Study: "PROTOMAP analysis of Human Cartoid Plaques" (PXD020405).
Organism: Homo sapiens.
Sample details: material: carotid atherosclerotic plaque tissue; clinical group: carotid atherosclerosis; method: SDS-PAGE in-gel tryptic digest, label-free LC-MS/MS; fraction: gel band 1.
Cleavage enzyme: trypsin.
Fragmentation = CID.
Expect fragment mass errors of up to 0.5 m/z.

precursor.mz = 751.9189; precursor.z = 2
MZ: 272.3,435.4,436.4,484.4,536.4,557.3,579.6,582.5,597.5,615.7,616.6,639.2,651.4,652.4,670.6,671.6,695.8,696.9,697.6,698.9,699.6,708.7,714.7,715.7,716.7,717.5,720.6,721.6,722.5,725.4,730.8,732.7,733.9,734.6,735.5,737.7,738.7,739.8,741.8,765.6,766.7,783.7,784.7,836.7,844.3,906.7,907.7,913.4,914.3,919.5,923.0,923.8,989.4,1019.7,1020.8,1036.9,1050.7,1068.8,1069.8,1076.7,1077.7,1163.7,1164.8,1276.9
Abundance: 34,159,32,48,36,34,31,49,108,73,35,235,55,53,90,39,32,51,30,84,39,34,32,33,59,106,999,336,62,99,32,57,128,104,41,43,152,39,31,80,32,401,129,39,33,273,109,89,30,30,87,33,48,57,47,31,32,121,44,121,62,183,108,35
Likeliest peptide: ILISGLE(cam)PSTPYR
Estimated probability: 90%
Alternative assignments: none found
PTMs: carbamidomethylation on E7 | Elemental formula: C68H111N17O21 | Calculated monoisotopic mass: 1501.8140 Da | Mass error: +6.1 ppm | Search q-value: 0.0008 | Neutral mass: 1501.823 Da | Residues whose order the peaks leave open: P8-S9, P11-R13
What each peak is:
435.4 y_3
436.4 y_3 13C
484.4 b_5
536.4 y_4
579.6 b_6-H2O
582.5 y_10++
597.5 b_6
639.2 y_11++
720.6 y_6
721.6 y_6 13C
765.6 b_7-H2O
766.7 b_7-H2O 13C
783.7 b_7
784.7 b_7 13C
906.7 y_7
907.7 y_7 13C
1019.7 y_8
1050.7 b_10-H2O
1068.8 b_10
1069.8 b_10 13C
1076.7 y_9
1077.7 y_9 13C
1163.7 y_10
1164.8 y_10 13C
1276.9 y_11